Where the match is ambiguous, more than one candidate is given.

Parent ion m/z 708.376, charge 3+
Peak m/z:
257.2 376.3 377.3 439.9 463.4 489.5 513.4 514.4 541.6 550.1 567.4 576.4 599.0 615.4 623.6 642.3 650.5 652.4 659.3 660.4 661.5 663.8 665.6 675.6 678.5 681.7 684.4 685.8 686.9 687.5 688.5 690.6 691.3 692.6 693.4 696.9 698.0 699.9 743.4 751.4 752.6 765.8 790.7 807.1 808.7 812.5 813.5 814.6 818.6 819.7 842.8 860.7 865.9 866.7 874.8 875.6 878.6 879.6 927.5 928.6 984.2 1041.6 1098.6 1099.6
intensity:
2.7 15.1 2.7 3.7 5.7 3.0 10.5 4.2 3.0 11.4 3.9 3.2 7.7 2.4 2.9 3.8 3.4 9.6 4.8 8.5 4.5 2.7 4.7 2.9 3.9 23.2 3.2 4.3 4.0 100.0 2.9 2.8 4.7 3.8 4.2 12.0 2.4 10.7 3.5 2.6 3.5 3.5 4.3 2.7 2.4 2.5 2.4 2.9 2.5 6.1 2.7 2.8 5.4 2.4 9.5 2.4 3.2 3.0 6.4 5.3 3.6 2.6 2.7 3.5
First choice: [+229.1629]-LGQNGLDNGFAM[+15.9949]FHK[+229.1629] (prob. 0.99)
Modifications: a TMT 6/10/11-plex tag on the N-terminus, oxidation on M12 and a TMT 6/10/11-plex tag on K15
Intensity explained: 22%
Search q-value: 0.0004
Protein: Peroxisomal acyl-coenzyme A oxidase 3 (ACOX3, O15254)
Annotation:
376.3  y1
377.3  y1 isotope
513.4  y2 or y6^2+
550.1  b9^2+
599.0  y8^2+
660.4  y3
661.5  y3 isotope
812.5  b6
874.8  b14^2+
878.6  y5
927.5  b7
1041.6  b8
1098.6  b9

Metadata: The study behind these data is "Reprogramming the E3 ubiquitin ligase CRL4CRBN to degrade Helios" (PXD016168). Species: Homo sapiens. Sample conditions: run type: fraction series; strain: Jurkat; material: cells; health: T-cell acute lymphoblastic leukemia cell line; time: 4 hours; tmt channels: vehicle (DMSO) x3, ALV1 1 µM, ALV2 1 µM; fraction: 24. Enzymatic digestion was performed using trypsin. Recorded with CID fragmentation (instrument: Orbitrap Fusion Lumos). MS2 resolution: low (0.5 m/z tolerance).